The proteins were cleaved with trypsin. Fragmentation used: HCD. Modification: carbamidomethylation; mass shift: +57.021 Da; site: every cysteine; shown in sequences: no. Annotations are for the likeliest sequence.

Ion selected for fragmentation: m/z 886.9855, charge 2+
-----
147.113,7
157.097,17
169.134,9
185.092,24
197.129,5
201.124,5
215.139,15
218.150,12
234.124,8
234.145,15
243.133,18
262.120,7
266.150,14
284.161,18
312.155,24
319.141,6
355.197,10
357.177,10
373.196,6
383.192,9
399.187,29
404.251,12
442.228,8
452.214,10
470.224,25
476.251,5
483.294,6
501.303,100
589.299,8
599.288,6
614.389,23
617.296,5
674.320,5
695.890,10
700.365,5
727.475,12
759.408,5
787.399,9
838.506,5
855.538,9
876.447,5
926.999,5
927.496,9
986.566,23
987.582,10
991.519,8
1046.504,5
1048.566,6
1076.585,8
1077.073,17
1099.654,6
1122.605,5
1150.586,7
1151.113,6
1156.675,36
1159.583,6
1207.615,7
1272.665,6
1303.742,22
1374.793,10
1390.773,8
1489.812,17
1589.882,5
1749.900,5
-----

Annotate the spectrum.
147.113 is y(1)+; 218.150 is y(2)+; 404.251 is y(4)+; 501.303 is y(5)+; 614.389 is y(6)+; 727.475 is y(7)+; 855.538 is y(8)+; 986.566 is y(9)+; 1099.654 is y(10)+; 1156.675 is y(11)+; 1303.742 is y(12)+; 1374.793 is y(13)+; 1489.812 is y(14)+; 185.092 is b(2)+; 284.161 is b(3)+; 399.187 is b(4)+; 470.224 is b(5)+; 617.296 is b(6)+; 674.320 is b(7)+; 787.399 is b(8)+; 1046.504 is b(10)+; 1159.583 is b(11)+; 1272.665 is b(12)+; 201.124 is y(2)-NH3+; 483.294 is y(5)-H2O+; 838.506 is y(8)-NH3+; 266.150 is b(3)-H2O+; 452.214 is b(5)-H2O+; 599.288 is b(6)-H2O+; 157.097 is a(2)+; 442.228 is a(5)+; 589.299 is a(6)+; 759.408 is a(8)+; 169.134 is internal PV-CO; 197.129 is internal PV; 312.155 is internal PVD; 355.197 is internal PSVA; 383.192 is internal PVDA

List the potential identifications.
1. SPVDAFGLMQLLPSVAK, very high, 99%

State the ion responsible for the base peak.
The peak at m/z 501.303 is assigned to y(5)+, which represents the last 5 residues (PSVAK), charge 1+.

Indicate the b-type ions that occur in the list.
b2, b3, b4, b5, b6, b7, b8, b10, b11 and b12.